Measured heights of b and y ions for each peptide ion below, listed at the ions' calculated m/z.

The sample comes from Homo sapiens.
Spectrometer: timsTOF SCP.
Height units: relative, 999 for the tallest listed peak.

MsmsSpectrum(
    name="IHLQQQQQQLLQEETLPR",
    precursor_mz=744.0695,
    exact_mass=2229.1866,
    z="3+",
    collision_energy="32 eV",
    peaks=[
    (272.172,999,"y2"),
    (364.234,193,"b3"),
    (374.709,170,"b6^2"),
    (385.256,247,"y3"),
    (436.727,323,"y7^2"),
    (438.738,247,"b7^2"),
    (486.303,269,"y4"),
    (492.293,212,"b4"),
    (493.269,158,"y8^2"),
    (502.767,238,"b8^2"),
    (549.811,49,"y9^2"),
    (566.797,467,"b9^2"),
    (613.841,21,"y10^2"),
    (615.346,450,"y5"),
    (620.352,118,"b5"),
    (623.339,582,"b10^2"),
    (677.870,320,"y11^2"),
    (679.881,212,"b11^2"),
    (743.910,243,"b12^2"),
    (744.389,247,"y6"),
    (748.410,179,"b6"),
    (869.958,280,"y14^2"),
    (872.447,309,"y7"),
    (872.952,243,"b14^2"),
    (876.469,165,"b7"),
    (923.476,134,"b15^2"),
    (933.987,292,"y15^2"),
    (985.531,132,"y8"),
    (1004.527,127,"b8"),
    (1098.615,104,"y9"),
    (1132.586,118,"b9"),
    (1226.674,198,"y10")
]
)

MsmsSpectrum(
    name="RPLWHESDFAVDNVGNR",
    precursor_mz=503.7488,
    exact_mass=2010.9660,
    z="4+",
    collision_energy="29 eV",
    peaks=[
    (289.162,999,"y2"),
    (511.246,803,"b8^2"),
    (620.299,741,"b10^2"),
    (674.322,598,"y6"),
    (690.383,566,"b5"),
    (1239.591,896,"b10")
]
)

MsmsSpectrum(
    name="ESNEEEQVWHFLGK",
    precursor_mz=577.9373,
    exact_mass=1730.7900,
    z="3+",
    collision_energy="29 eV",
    peaks=[
    (217.082,858,"b2"),
    (317.218,694,"y3"),
    (443.750,423,"y7^2"),
    (460.167,519,"b4"),
    (464.287,587,"y4"),
    (507.780,615,"y8^2"),
    (572.301,564,"y9^2"),
    (589.210,186,"b5"),
    (601.346,435,"y5"),
    (636.822,903,"y10^2"),
    (701.344,999,"y11^2"),
    (758.365,440,"y12^2"),
    (787.425,677,"y6"),
    (801.881,339,"y13^2"),
    (886.493,310,"y7"),
    (1014.552,231,"y8")
]
)